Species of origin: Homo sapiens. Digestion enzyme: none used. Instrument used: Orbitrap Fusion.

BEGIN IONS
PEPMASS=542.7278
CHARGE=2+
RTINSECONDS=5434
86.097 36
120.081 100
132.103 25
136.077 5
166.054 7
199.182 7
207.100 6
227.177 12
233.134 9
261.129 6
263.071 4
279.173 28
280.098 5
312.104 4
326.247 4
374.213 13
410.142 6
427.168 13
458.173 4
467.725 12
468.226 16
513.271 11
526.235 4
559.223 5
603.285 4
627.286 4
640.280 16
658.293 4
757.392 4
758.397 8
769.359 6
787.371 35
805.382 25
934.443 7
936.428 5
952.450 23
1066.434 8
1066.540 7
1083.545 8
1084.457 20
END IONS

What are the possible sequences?
[Gln->pyro-Glu]-QSMQTVFNM[Oxidation]
Confidence: 99%
Not ruled out: none found

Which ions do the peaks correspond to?
166.054,y1
280.098,y2
427.168,y3
526.235,y4
627.286,y5
458.173,b4
559.223,b5
658.293,b6
263.071,y2-NH3
410.142,y3-NH3
312.104,b3-H2O
640.280,b6-H2O
1084.457,parent
120.081,Imm-F

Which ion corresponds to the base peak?
m/z 120.081 is Imm-F: the immonium ion of phenylalanine.

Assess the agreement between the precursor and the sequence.
The calculated m/z equals 542.7255; accordingly, the error equals +4.2 ppm.

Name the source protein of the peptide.
Caprin-1 (CAPRIN1, Q14444), residues 514 to 522.